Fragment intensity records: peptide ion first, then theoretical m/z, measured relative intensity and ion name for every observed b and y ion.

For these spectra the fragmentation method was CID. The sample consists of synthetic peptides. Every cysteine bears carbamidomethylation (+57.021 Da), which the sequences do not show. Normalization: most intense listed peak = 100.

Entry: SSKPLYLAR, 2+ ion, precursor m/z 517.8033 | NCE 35
175.071	1	b2
175.119	1	y1
246.156	1	y2
257.155	1	b5++
303.166	3	b3
318.197	1	y5++
359.240	2	y3
366.724	3	y6++
395.229	1	b7++
400.219	1	b4
430.747	25	b8++
430.771	25	y7++
474.287	2	y8++
513.303	1	b5
522.303	1	y4
635.388	3	y5
676.366	1	b6
732.440	100	y6
789.451	1	b7
860.488	3	b8
860.535	3	y7
947.567	1	y8

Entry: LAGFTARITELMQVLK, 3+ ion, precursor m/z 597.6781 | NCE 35
180.136	1	y3++
185.128	6	b2
242.150	4	b3
244.166	3	y4++
260.197	1	y2
359.206	4	b7++
359.265	4	y3
366.228	1	y6++
389.218	3	b4
466.272	15	b9++
481.273	5	y8++
487.324	7	y4
490.266	5	b5
530.793	16	b10++
561.303	10	b6
587.335	10	b11++
615.866	4	y10++
618.364	9	y5
651.384	11	y11++
652.855	4	b12++
701.908	38	y12++
716.884	6	b13++
717.404	4	b7
731.448	7	y6
766.419	19	b14++
775.442	20	y13++
803.953	100	y14++
822.961	14	b15++
830.488	8	b8
839.471	34	y15++
860.491	3	y7
931.536	2	b9
961.539	3	y8
1060.579	1	b10
1074.623	1	y9
1173.663	1	b11
1304.703	1	b12
1432.762	1	b13

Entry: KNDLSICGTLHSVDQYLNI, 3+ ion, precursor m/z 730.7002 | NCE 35
243.145	1	b2
246.145	6	y2
336.190	1	b6++
358.172	1	b3
359.229	2	y3
416.205	1	b7++
471.256	1	b4
495.240	1	b9++
522.292	2	y4
551.782	1	b10++
558.288	1	b5
620.311	2	b11++
650.351	3	y5
651.838	1	y11++
671.372	2	b6
680.349	1	y12++
713.361	14	b13++
760.364	1	y13++
765.378	1	y6
770.875	6	b14++
831.403	1	b7
834.904	29	b15++
860.422	1	y15++
864.446	1	y7
888.424	1	b8
916.436	54	b16++
916.964	54	y16++
951.478	1	y8
972.978	100	b17++
974.478	10	y17++
989.472	1	b9
1031.499	21	y18++
1088.537	1	y9
1102.556	1	b10
1201.621	1	y10
1239.615	1	b11
1302.669	1	y11
1326.647	1	b12
1359.690	1	y12
1540.742	1	b14

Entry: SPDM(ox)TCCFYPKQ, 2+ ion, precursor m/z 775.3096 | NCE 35
275.171	7	y2
300.119	4	b3
372.224	78	y3
447.154	7	b4
535.287	31	y4
548.202	11	b5
552.236	4	y8++
625.754	7	y9++
682.356	26	y5
683.267	26	y10++
702.275	18	b11++
708.233	24	b6
731.794	47	y11++
842.387	15	y6
868.263	7	b7
1002.417	18	y7
1015.332	26	b8
1103.465	21	y8
1178.395	100	b9
1250.500	9	y9
1275.448	7	b10
1365.527	7	y10
1403.543	5	b11

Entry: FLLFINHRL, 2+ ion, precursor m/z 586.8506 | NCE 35
261.160	42	b2
270.156	2	y4++
288.203	10	y2
374.244	26	b3
400.232	26	y6++
425.262	17	y3
443.253	5	b7++
456.774	100	y7++
513.316	17	y8++
521.303	98	b8++
521.312	98	b4
539.305	55	y4
634.396	6	b5
652.389	52	y5
748.439	6	b6
799.457	67	y6
885.498	4	b7
912.541	41	y7
1025.625	2	y8
1041.599	8	b8

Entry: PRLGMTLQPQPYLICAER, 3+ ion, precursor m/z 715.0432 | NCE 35
254.161	1	b2
268.118	1	y4++
278.157	1	b5++
304.162	1	y2
324.660	1	y5++
328.681	1	b6++
367.245	1	b3
375.199	2	y3
381.202	2	y6++
385.223	3	b7++
424.267	1	b4
449.252	20	b8++
462.734	1	y7++
497.779	6	b9++
511.260	23	y8++
535.229	8	y4
555.307	3	b5
561.808	52	b10++
575.290	1	y9++
610.334	2	b11++
623.816	100	y10++
648.313	12	y5
656.355	6	b6
687.845	8	y11++
691.866	8	b12++
744.387	1	y12++
748.408	8	b13++
761.397	11	y6
769.439	10	b7
794.911	2	y13++
804.950	6	b14++
860.431	1	y14++
884.966	2	b15++
888.942	1	y15++
897.497	81	b8
924.461	4	y7
945.484	2	y16++
985.005	2	b17++
994.550	1	b9
1021.514	77	y8
1023.535	12	y17++
1122.609	12	b10
1149.572	1	y9
1219.662	1	b11
1246.625	20	y10
1374.683	1	y11
1495.809	1	b13

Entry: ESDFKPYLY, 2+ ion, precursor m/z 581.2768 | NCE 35
182.081	56	y1
217.082	1	b2
295.165	8	y2
332.109	1	b3
342.192	1	y5++
415.726	1	y6++
434.198	1	b7++
458.229	2	y3
479.177	1	b4
490.740	100	b8++
516.755	1	y8++
555.281	13	y4
607.272	3	b5
683.376	24	y5
704.325	1	b6
830.445	6	y6
867.388	3	b7
945.472	8	y7
980.472	76	b8
1032.504	2	y8

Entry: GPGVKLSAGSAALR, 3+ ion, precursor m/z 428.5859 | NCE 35
155.081	11	b2
175.119	11	y1
180.124	1	y3++
212.103	4	b3
215.642	8	y4++
259.158	22	y5++
276.679	1	b6++
287.669	51	y6++
288.203	51	y2
311.171	29	b4
320.195	5	b7++
323.188	4	y7++
355.713	16	b8++
359.240	100	y3
366.704	2	y8++
384.224	16	b9++
430.277	1	y4
439.266	5	b5
463.259	45	b11++
487.293	25	y10++
498.777	12	b12++
517.309	29	y5
536.827	7	y11++
552.350	6	b6
555.319	7	b13++
565.338	100	y12++
574.331	33	y6
639.382	21	b7
645.368	4	y7
710.420	38	b8
732.400	1	y8
767.441	17	b9
845.484	1	y9
854.473	5	b10
925.510	1	b11
996.547	1	b12

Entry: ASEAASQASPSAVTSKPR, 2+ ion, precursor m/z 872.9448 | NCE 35
272.172	5	y2
288.119	1	b3
359.156	3	b4
400.267	2	y3
430.193	5	b5
487.299	7	y4
517.225	2	b6
550.807	1	y11++
588.346	28	y5
645.284	6	b7
658.352	13	y13++
687.415	12	y6
693.870	4	y14++
716.321	18	b8
729.389	15	y15++
737.363	1	b16++
758.452	10	y7
785.889	1	b17++
803.353	10	b9
837.426	13	y17++
845.484	15	y8
900.406	1	b10
942.537	100	y9
987.438	2	b11
1029.569	78	y10
1058.475	1	b12
1100.606	44	y11
1157.543	9	b13
1228.664	15	y12
1258.591	1	b14
1315.696	22	y13
1345.623	1	b15
1386.734	4	y14
1473.718	3	b16
1570.771	2	b17

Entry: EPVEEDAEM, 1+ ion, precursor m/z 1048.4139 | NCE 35
326.171	3	b3
350.138	1	y3
455.214	21	b4
465.165	2	y4
584.256	7	b5
594.208	2	y5
699.283	9	b6
723.250	13	y6
770.320	40	b7
822.319	2	y7
899.363	100	b8
919.371	2	y8

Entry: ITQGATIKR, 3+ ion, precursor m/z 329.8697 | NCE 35
152.111	1	y2++
175.119	1	y1
208.653	1	y3++
215.139	22	b2
259.176	1	y4++
294.695	1	y5++
303.214	1	y2
323.206	7	y6++
343.198	1	b3
387.235	81	y7++
400.219	1	b4
416.298	1	y3
437.759	100	y8++
471.256	1	b5
517.346	1	y4
572.304	1	b6
588.383	1	y5
645.404	1	y6